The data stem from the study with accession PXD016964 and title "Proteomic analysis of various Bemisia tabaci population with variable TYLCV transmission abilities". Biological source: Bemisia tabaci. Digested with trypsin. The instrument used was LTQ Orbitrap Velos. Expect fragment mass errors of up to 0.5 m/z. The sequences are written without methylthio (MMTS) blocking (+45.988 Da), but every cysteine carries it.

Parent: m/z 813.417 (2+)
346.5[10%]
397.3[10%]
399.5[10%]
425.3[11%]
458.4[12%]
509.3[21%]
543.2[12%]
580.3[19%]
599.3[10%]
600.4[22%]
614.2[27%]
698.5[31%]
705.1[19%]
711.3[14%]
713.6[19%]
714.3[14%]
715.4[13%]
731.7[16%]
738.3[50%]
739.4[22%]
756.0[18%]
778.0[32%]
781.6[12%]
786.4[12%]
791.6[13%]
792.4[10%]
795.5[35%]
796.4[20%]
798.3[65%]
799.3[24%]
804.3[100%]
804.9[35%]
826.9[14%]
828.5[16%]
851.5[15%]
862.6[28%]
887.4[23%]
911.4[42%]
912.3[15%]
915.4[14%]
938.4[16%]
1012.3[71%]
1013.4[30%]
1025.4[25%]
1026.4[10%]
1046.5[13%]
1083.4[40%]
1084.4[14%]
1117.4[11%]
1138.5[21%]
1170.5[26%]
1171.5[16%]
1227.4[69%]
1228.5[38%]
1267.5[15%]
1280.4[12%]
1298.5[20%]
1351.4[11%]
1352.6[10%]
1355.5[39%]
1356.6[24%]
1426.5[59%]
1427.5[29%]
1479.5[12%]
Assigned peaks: y(6) = 580.3 | y(7) +M = 711.3 | y(8) +S = 798.3 | y(9) +L = 911.4 | y(10) +T = 1012.3 | y(11) +A = 1083.4 | y(12) +S = 1170.5 | y(13) +G = 1227.4 | y(14) +A = 1298.5 | y(15) +G = 1355.5 | y(16) +A = 1426.5 | y(16) 2+ = 713.6 | y(17) 2+ +K = 778.0 | b(7) = 543.2 | b(11) = 915.4 | b(12) +M = 1046.5 | b(13) +A = 1117.4 | b(14) +Y = 1280.4 | b(15) +A = 1351.4 | b(17) +GA = 1479.5 | b(8) or y(13) 2+ = 614.2 | p-H2O 2+ = 804.3 | y(8) 13C = 799.3 | y(9) 13C = 912.3 | y(10) 13C = 1013.4 | y(11) 13C = 1084.4 | y(12) 13C = 1171.5 | y(13) 13C = 1228.5 | b(15) 13C = 1352.6 | y(15) 13C = 1356.6 | y(16) 13C = 1427.5
Possible identities:
1. AKAGAGSATLSMAYAGAK, probability 99%
Modifications: none
Matched intensity: 60%
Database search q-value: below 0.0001
Protein's organism: Bemisia tabaci
Measured neutral mass: 1624.819 Da